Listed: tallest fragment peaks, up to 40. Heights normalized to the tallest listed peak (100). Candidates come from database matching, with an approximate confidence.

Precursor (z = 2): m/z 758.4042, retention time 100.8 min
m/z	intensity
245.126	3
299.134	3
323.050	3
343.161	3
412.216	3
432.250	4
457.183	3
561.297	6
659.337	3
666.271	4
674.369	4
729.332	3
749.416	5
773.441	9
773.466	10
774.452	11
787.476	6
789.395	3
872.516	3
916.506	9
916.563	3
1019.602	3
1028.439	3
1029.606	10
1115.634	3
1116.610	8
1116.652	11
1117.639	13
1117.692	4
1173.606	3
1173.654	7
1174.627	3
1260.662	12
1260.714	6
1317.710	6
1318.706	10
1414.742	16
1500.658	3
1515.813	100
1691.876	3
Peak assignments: 299.134 [int. PGSG], 343.161 [b4], 432.250 [y4], 561.297 [y5], 729.332 [b8], 787.476 [y7], 916.506 [y8], 1029.606 [y9], 1116.610 [y10], 1173.654 [y11], 1260.662 [y12], 1317.710 [y13], 1414.742 [y14]
Ranked matches:
1) TPGSGSLELIEASVR, probability 99%
Theoretical neutral mass: 1514.7940 Da | Intensity explained: 29% | Bonds covered: 10 of 14 | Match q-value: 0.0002 | Protein: SH3 domain-binding protein 1 (D915_000324, A0A4E0S3F8) | Location: 372-386 | Protein's organism: Fasciola hepatica | Neutral mass: 1514.794 Da | Stretches of unproven order: A12-R15

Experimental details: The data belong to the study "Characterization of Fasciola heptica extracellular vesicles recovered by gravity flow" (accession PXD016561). The biological material was derived from Fasciola hepatica. The proteins were cleaved with trypsin.